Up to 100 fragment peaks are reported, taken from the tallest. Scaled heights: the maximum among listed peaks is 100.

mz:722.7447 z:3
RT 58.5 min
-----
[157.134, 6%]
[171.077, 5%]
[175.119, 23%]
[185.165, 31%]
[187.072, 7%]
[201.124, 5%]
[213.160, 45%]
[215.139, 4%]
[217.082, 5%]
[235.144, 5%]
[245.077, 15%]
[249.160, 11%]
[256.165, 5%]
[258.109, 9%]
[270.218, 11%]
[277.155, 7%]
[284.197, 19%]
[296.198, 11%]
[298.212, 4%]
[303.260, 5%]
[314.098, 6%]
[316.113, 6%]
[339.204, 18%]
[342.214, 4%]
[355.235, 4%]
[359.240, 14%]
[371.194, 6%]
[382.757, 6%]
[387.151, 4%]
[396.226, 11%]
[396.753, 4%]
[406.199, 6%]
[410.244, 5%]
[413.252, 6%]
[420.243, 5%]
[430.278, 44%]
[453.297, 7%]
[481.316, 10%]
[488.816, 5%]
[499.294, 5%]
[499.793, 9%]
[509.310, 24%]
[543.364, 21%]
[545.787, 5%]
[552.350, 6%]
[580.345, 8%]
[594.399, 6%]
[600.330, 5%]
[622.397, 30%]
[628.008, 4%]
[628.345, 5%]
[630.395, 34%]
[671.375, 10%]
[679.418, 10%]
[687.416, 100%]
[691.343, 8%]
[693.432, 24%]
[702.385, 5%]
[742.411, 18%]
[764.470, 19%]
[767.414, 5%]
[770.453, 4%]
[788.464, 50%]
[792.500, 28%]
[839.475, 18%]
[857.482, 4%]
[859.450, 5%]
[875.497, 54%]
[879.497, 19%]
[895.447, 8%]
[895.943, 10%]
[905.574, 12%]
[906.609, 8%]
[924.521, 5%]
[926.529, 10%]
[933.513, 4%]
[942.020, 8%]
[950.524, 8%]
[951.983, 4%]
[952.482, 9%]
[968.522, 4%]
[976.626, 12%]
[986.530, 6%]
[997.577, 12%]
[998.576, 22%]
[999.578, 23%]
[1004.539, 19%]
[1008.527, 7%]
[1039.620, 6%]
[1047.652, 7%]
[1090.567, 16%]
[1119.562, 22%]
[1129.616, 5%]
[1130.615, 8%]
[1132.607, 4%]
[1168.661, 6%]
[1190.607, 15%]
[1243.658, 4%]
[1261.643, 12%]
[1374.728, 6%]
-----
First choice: IVAPGK[Propionyl]GILAADESTGSIAK[Propionyl]R
Confidence: 0.90
Modified residues: propionylation on K6 and propionylation on K20
Calculated monoisotopic mass: 2165.2056 Da
Precursor error: +3.1 ppm
Share of listed intensity explained: 64%
Bonds covered: 17 of 20
Protein match: Fructose-bisphosphate aldolase A (ALDOA, P04075)
Location: 23-43
Species: Homo sapiens
Precursor neutral mass: 2165.212 Da
Labelled peaks: 687.416 is y6, 875.497 is y8, 788.464 is y7, 213.160 is b2, 430.278 is y3, 630.395 is y5, 185.165 is a2, 622.397 is b6, 792.500 is b8, 509.310 is int. PGK[Propionyl]GI, 175.119 is y1, 1119.562 is y10, 543.364 is y4, 1004.539 is y9, 284.197 is b3, 339.204 is int. PGK[Propionyl], 245.077 is int. DE, 1190.607 is y11, 359.240 is y2, 1261.643 is y12, 905.574 is b9, 976.626 is b10, 396.226 is int. PGK[Propionyl]G, 679.418 is b7, 258.109 is int. AAD, 942.020 is y18^2, 453.297 is b9^2, 187.072 is int. AD, 1047.652 is b11, 316.113 is int. ADE, 986.530 is y9-H2O, 413.252 is y3-NH3, 1374.728 is y13, 594.399 is a6, 371.194 is int. LAAD, 628.345 is y18^3, 201.124 is int. SI, 488.816 is b10^2, 410.244 is int. APGK[Propionyl], 217.082 is int. ES, 256.165 is int. AK[Propionyl], 387.151 is int. AADE, 396.753 is b8^2, 968.522 is y19-H2O^2, 933.513 is y18-NH3^2, 770.453 is y7-H2O, 857.482 is y8-H2O, 355.235 is int. K[Propionyl]GI, 298.212 is int. ILA, 342.214 is y2-NH3

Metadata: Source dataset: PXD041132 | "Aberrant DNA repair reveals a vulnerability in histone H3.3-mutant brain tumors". The sample derives from Homo sapiens. The sample: strain: U2OS; material: cells (histone gel bands from total extract). Cleavage enzyme: trypsin. Setup: Q Exactive HF, HCD.